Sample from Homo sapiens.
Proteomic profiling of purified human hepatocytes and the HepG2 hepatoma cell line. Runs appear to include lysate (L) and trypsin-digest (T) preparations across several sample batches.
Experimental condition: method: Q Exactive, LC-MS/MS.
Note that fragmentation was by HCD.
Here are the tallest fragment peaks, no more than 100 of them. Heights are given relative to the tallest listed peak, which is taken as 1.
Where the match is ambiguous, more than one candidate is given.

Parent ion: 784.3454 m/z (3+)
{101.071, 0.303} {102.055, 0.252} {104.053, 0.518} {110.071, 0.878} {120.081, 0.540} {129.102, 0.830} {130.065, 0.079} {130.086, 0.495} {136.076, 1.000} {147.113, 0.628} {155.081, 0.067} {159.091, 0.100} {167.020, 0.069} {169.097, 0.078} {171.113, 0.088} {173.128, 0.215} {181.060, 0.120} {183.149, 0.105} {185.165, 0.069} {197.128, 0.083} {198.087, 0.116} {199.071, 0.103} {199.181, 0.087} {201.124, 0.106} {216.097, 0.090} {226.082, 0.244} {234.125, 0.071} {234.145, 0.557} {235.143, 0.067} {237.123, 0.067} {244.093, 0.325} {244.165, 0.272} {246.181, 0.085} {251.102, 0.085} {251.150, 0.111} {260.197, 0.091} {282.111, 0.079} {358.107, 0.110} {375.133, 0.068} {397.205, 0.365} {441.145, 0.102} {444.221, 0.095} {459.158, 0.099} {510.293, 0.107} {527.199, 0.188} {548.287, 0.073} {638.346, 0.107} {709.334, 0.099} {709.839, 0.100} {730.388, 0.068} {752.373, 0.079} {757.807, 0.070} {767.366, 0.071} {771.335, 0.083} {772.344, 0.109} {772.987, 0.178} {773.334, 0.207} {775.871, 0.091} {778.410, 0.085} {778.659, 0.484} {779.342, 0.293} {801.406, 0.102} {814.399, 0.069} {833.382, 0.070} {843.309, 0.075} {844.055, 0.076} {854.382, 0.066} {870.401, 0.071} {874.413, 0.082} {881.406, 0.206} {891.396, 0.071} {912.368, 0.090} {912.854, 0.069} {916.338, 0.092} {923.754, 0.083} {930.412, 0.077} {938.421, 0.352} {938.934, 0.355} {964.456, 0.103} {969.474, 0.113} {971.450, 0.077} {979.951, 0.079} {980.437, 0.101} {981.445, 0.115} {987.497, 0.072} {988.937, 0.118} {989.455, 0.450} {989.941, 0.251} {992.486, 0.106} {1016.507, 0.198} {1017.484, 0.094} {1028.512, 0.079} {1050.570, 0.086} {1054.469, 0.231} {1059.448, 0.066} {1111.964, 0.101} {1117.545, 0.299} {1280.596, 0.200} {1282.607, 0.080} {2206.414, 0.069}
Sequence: QDMTDDLDHYTNTYQIYSK
Assignment confidence: firm, 99%
PTMs: none
Calculated mass: 2350.0060 Da
Share of listed intensity explained: 56%
Protein: Glycine N-acyltransferase (GLYAT, Q6IB77)
Protein positions: 63-81
Organism: Homo sapiens
Neutral mass: 2350.014 Da
Marked peaks:
y(1): 147.11
y(2): 234.15
y(3): 397.21
y(4): 510.29
y(5): 638.35
y(6): 801.41
y(8): 1016.51
y(9): 1117.55
y(10): 1280.60
y(11)^2+: 709.33
y(15)^2+: 938.42
y(16)^2+: 988.94
y(17)^2+: 1054.47
y(18)^2+: 1111.96
b(2): 244.09
b(3): 375.13
b(17)^2+: 1059.45
y(1)-H2O: 129.10
y(1)-NH3: 130.09
y(13)-H2O^2+: 814.40
y(16)-H2O^2+: 979.95
y(16)-NH3^2+: 980.44
b(2)-H2O: 226.08
b(3)-NH3: 358.11
b(4)-NH3: 459.16
b(8)-H2O: 916.34
b(9)-H2O^2+: 527.20
b(15)-H2O^2+: 912.37
b(15)-NH3^2+: 912.85
a(1): 101.07
a(2): 216.10
precursor-NH3^3+: 778.66
int(YS): 251.10
immonium M: 104.05
immonium H: 110.07
immonium Y: 136.08
y(11)^2+ 13C: 709.84